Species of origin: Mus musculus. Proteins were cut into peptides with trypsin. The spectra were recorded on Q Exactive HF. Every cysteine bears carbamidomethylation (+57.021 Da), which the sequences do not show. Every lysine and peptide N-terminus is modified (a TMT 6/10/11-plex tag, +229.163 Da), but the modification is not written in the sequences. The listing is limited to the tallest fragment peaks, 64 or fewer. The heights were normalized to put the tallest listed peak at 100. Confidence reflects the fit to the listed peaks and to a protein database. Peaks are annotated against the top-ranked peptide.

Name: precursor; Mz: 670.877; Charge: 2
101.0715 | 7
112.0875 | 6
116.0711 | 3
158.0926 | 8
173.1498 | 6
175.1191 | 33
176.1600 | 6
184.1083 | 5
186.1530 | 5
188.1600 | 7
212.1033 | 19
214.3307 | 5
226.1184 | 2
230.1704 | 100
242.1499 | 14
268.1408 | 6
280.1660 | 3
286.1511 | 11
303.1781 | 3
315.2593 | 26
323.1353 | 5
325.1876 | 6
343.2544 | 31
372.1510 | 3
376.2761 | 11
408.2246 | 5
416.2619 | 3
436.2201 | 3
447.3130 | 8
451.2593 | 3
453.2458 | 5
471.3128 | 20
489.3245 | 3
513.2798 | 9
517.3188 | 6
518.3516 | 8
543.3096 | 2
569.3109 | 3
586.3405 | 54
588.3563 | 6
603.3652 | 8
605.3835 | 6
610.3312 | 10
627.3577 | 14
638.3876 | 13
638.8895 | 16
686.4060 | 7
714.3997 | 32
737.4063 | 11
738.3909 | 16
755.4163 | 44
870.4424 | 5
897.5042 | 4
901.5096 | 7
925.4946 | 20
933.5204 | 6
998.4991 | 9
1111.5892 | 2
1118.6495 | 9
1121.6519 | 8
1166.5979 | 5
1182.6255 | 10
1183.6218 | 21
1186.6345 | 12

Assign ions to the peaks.
y1 +R 175.1191
y2 +Q 303.1781
y3 +I 416.2619
y5 +PN 627.3577
y6 +Q 755.4163
y7 +D 870.4424
y8 +Q 998.4991
b1 +L 343.2544
b2 +Q 471.3128
b3 +D 586.3405
b4 +Q 714.3997
b6 +PN 925.4946
y1-NH3 158.0926
y2-NH3 286.1511
y4-NH3 513.2798
y5-NH3 610.3312
y6-NH3 738.3909
b3-NH3 569.3109
a1 315.2593
a4 686.4060
a6 897.5042
internal-PN-CO 184.1083
internal-PN 212.1033
internal-QP 226.1184
internal-IQ 242.1499
internal-PNI 325.1876
internal-QDQ 372.1510
internal-QPNI 453.2458
Imm-Q 101.0715
Imm-R-NH3 112.0875
whole tag 230.1704

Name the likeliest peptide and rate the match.
LQDQPNIQR
Match probability: 99%
Next best: none in contention
Further peaks fit a co-eluting peptide: LSSAM(ox)SAAK (2+), giving y1 376.2761, y2 447.3130, b3 517.3188, y3 518.3516, b4 588.3563, y4 605.3835